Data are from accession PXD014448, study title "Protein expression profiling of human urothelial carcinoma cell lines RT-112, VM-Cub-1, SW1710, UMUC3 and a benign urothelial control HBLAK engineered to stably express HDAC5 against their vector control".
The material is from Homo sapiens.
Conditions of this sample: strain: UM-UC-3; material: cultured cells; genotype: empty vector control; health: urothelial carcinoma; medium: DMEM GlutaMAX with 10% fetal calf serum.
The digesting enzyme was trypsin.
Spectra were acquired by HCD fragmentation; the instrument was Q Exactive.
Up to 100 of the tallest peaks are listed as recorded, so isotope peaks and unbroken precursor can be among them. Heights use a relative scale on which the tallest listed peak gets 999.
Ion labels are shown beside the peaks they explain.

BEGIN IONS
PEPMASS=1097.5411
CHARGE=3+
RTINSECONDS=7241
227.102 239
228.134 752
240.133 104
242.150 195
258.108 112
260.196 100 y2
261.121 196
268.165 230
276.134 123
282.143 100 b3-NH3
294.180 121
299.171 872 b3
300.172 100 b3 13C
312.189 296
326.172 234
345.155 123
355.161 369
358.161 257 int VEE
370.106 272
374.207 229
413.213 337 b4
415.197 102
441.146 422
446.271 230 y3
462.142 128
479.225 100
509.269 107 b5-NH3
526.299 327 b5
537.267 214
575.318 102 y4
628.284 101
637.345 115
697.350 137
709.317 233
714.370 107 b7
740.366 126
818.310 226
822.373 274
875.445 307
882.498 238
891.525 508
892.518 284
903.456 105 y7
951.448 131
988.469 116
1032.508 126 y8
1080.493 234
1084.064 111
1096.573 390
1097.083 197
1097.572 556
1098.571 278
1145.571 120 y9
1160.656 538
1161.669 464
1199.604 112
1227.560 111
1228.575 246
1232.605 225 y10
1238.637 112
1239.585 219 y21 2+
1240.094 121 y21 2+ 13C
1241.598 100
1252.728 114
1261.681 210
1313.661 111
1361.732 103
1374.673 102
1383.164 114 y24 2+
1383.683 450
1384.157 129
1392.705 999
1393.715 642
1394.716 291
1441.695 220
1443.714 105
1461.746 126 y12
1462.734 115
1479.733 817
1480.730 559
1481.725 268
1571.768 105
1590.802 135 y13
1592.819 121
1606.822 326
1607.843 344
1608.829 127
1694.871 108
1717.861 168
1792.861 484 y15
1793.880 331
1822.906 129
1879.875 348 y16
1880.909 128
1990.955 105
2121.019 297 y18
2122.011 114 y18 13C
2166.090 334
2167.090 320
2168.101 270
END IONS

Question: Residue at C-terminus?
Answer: K (lysine).

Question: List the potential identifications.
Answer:
* NALNIGMVEEVLQSSDETKSLEEAQEWLK | 0.98